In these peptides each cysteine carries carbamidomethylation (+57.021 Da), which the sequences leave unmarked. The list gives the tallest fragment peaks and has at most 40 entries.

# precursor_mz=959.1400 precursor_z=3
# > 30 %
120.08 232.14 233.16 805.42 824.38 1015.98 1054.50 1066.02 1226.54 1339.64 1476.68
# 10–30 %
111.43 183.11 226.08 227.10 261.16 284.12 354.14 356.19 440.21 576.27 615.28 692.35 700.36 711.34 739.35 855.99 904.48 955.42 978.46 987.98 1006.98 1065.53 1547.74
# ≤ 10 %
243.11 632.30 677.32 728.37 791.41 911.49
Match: LFENQLVGPESIAHIGDVMFTGTADGR picked at isotope +1
Confidence: 0.90
Molecular formula: C126H196N34O41S | Calculated mass: 2873.4018 Da | Source protein: Adipocyte plasma membrane-associated protein (APMAP, Q9HDC9) | Order taken from the database: L1-F2, E3-Q5, G8-I12, G16-D17, G22-D25, G26-R27
What each peak is:
ion	m/z
y2	232.14
y6	576.27
y7	677.32
y8	824.38
y9	955.42
y10	1054.50
y12	1226.54
y13	1339.64
y14	1476.68
y15	1547.74
y20++	1015.98
y21++	1065.53
b2	261.16
b5	632.30
y19-H2O++	978.46
y20-H2O++	1006.98
b5-NH3	615.28
b6-NH3	728.37
a2	233.16
internal-PE	227.10
internal-NQ	243.11
internal-GPE	284.12
internal-NQL	356.19
imm. F	120.08
y21++ iso1	1066.02

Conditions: The sample is from Homo sapiens. Enzyme: trypsin. Peptide fragmentation: HCD.